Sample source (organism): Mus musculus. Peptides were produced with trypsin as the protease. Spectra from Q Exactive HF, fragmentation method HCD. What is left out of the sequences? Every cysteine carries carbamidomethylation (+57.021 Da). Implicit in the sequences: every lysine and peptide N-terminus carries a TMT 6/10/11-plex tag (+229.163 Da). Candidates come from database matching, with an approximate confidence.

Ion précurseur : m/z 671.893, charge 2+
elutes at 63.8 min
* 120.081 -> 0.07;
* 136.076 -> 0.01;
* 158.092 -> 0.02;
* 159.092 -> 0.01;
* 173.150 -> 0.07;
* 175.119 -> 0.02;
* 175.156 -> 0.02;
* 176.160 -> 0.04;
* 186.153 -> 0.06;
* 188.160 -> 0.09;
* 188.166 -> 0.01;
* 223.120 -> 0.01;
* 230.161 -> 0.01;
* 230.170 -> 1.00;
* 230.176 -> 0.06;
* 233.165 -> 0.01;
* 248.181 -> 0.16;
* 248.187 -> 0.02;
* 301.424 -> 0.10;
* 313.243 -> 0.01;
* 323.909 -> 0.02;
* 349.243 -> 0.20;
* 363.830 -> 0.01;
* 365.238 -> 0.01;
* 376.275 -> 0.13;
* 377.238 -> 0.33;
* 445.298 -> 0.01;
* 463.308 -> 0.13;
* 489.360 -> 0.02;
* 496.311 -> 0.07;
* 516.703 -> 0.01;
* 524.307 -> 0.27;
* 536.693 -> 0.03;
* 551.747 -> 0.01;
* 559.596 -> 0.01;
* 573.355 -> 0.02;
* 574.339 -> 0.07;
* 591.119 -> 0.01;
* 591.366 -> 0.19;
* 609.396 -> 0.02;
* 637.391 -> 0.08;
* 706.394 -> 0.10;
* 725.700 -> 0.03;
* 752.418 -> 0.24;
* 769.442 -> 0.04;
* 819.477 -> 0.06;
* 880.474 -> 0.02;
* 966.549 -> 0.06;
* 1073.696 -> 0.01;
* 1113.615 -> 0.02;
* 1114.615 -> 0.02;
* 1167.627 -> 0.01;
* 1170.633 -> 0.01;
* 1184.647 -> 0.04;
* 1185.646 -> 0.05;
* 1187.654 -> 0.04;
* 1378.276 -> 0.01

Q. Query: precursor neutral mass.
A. Multiplying (m/z − 1.00728) by 2 gives a neutral mass of 1341.771 Da.

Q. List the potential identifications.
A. FFIDQSK
Confidence in the match: 99%

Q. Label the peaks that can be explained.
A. 120.081 = immonium F, 230.170 = intact tag, 349.243 = a1, 376.275 = y1, 377.238 = b1, 445.298 = y2-18, 463.308 = y2, 496.311 = a2, 524.307 = b2, 573.355 = y3-18, 574.339 = y3-17, 591.366 = y3, 609.396 = a3, 637.391 = b3, 706.394 = y4, 752.418 = b4, 819.477 = y5, 880.474 = b5, 966.549 = y6

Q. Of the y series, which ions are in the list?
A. y1, y2, y3, y4, y5 and y6.

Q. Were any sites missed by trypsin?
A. None were missed.

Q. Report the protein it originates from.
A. Heat shock protein 75 kDa, mitochondrial (Trap1, Q9CQN1), residues 427 to 433.

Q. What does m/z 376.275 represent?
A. m/z 376.275: y1, the last residue (K), charge 1+.